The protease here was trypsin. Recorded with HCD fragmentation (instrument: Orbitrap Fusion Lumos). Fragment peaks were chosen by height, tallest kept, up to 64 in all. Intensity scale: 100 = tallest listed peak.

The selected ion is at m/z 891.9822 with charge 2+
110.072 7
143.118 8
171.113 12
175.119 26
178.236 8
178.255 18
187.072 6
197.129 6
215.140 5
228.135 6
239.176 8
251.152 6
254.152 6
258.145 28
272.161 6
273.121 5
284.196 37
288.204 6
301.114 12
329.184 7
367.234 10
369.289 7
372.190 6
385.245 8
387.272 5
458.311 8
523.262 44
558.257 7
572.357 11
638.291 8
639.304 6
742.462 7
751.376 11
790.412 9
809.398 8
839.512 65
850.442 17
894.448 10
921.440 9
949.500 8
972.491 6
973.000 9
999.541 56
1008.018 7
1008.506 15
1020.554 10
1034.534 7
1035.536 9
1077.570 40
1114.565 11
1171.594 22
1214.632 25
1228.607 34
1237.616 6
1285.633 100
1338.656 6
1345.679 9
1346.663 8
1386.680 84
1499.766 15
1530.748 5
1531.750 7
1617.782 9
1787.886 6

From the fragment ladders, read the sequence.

The precursor at m/z 891.9822, charge 2+, has a neutral mass of 1781.950 Da.

y ladder (C-terminus first), start = water + proton (19.018):
y1 175.119: +156.101 = R
y2 288.204: +113.085 = L/I
y3 387.272: +99.068 = V
y4 458.311: +71.039 = A
y5 572.357: +114.046 = N
y7 742.462: +170.105 = possibly A + V, or G + L/I
y8 839.512: +97.050 = P
y9 999.541: +160.029 = C(+57.02)
y10 1114.565: +115.024 = D
y11 1171.594: +57.029 = G
y12 1228.607: +57.013 = G
y13 1285.633: +57.026 = G
y14 1386.680: +101.047 = T
y15 1499.766: +113.086 = L/I
Delta (MH+ - last y): 283.19 = an unresolved gap

The b-ion series, read from the N-terminus, with a start of 1.007 (one proton):
b2 171.113: +170.106 = possibly A + V, or G + L/I
b3 284.196: +113.083 = L/I

These singly charged ions give only part of the sequence: [170.106]LLTGGGDC[Carbamidomethyl]P[170.105]NAVLR. Read L as L or I.

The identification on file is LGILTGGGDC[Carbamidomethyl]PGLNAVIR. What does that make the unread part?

170.106 = LG (calculated 170.106)
170.105 = GL (calculated 170.106)
Calculated mass 1781.946 Da; observed 1781.950 Da.

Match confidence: 0.99
Identified fragments: a2 (143.118) | b2 (171.113) | y1 (175.119) | internal LT-H2O (197.129) | internal LT (215.140) | internal LN (228.135) | internal LTG-H2O (254.152) | internal LTG (272.161) | internal TGGG (273.121) | b3 (284.196) | y2 (288.204) | internal GILT (385.245) | y3 (387.272) | y4 (458.311) | y5 (572.357) | y7 (742.462) | y8 (839.512) | y9 (999.541) | y10 (1114.565) | y11 (1171.594) | y12 (1228.607) | y13 (1285.633) | y14 (1386.680) | y15 (1499.766)
Apparently also in the isolation window: SGLAGGDVAGVGLSGQMHGAVVLDANYR/3 at m/z 891.12, with b3 (258.145) | b4 (329.184) | y4 (523.262) | b7 (558.257) | y5 (638.291) | y6 (751.376) | y7 (850.442) | y9 (1020.554) | y10 (1077.570) | y11 (1214.632) | y12 (1345.679) | y14 (1530.748) | y15 (1617.782) | y17 (1787.886)